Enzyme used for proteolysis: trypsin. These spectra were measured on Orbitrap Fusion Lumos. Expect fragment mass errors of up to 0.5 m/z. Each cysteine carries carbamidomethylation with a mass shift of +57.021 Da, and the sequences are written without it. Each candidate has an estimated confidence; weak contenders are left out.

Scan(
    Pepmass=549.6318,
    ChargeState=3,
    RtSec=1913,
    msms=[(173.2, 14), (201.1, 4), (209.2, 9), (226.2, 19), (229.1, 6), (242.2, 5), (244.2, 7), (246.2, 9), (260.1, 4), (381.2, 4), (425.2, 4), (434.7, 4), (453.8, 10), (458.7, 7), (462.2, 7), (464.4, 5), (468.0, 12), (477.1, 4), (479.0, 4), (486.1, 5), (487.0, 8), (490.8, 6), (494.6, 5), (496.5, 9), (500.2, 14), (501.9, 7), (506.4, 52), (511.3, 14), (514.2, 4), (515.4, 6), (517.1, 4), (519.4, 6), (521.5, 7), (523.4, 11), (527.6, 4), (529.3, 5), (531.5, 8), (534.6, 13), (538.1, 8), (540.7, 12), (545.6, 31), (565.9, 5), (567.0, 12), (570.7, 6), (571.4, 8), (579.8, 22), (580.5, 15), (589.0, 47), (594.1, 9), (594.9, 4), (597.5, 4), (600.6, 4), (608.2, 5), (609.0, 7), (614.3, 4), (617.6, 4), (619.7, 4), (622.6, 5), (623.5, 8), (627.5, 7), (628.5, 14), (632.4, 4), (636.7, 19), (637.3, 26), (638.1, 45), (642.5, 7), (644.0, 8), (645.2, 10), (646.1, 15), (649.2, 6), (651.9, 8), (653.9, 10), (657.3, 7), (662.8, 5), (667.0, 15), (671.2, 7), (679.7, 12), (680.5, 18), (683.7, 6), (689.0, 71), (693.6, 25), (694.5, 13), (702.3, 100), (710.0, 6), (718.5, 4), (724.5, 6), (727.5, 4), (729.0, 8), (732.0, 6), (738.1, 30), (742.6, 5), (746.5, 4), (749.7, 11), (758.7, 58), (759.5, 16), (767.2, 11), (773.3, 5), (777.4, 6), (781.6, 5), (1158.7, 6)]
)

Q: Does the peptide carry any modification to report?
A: Negative.

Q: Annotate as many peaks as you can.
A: [(246.2, "y2 +NI"), (777.4, "y7"), (653.9, "y11++"), (702.3, "y12++ +P"), (244.2, "b2 +DK"), (614.3, "b5 +PLC"), (651.9, "b11++"), (758.7, "b13++ +VN"), (506.4, "b13+++"), (229.1, "y2-NH3"), (226.2, "b2-H2O")]

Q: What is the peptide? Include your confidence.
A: {"DKPLCKKHAHSVNI": "99%"}

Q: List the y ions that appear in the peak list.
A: y2, y7, y11 and y12.